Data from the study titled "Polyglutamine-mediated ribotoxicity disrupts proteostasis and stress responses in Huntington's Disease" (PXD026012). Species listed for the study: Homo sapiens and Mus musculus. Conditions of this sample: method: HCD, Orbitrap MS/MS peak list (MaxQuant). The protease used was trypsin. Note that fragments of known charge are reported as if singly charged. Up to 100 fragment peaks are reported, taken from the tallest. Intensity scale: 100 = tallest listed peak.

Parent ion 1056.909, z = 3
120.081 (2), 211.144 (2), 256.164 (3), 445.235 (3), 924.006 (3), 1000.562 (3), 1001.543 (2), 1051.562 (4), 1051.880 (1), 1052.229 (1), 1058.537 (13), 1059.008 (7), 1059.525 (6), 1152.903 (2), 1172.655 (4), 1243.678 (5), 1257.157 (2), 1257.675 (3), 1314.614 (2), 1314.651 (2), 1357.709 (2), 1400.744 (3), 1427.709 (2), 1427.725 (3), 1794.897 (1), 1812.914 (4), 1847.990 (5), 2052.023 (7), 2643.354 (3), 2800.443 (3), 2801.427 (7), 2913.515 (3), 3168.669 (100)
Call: AAIISAEGDSKAAELIANSLATAGDGLIELRK
ID confidence: 90%
Next best: none close
PTMs: none | Calculated mass: 3167.7038 Da | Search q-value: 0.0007 | Neutral mass: 3167.705 Da
Peak assignments: 1000.562 is y9, 1172.655 is y11, 1243.678 is y12, 1257.157 is y25^2, 2800.443 is y28, 1400.744 is y28^2, 2913.515 is y29, 256.164 is b3, 1314.651 is b14, 1427.725 is b15, 1812.914 is b19, 1794.897 is b19-H2O, 3168.669 is precursor, 2801.427 is y28 M+1